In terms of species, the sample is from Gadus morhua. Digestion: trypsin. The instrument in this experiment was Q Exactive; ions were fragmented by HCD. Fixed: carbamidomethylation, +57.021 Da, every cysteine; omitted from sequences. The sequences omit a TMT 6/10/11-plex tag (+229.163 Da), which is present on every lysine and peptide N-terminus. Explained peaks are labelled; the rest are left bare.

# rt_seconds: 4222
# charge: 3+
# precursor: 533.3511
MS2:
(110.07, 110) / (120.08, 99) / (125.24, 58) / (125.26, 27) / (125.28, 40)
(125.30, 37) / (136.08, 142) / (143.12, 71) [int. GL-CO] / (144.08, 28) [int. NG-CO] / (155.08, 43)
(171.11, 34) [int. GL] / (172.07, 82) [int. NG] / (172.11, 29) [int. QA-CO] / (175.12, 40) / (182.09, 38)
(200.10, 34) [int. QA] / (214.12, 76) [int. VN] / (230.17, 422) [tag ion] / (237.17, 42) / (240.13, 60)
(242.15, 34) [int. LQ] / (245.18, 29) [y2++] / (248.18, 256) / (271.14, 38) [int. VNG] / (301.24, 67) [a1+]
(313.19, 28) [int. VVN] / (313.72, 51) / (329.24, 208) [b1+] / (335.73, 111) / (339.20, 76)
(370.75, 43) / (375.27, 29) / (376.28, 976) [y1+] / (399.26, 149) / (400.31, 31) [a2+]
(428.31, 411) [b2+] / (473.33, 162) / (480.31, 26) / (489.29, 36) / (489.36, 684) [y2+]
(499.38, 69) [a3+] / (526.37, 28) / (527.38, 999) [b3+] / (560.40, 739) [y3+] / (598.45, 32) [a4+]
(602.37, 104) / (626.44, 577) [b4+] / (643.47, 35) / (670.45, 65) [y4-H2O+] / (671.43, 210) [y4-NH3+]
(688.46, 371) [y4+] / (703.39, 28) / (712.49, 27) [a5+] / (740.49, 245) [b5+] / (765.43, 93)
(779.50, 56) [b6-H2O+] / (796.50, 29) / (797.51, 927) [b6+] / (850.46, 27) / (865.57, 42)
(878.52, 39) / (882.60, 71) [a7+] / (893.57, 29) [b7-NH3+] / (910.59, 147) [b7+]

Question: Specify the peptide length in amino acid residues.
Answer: Its length is 11 residues.

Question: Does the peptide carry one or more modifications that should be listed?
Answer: Modifications to report: none.

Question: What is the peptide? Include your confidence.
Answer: VVVVNGLQALK
Chance of being right: 99%

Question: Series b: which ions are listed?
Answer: b1, b2, b3, b4, b5, b6 and b7.

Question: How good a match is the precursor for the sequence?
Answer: Referenced to the computed m/z of 533.3517, the error is -1.1 ppm.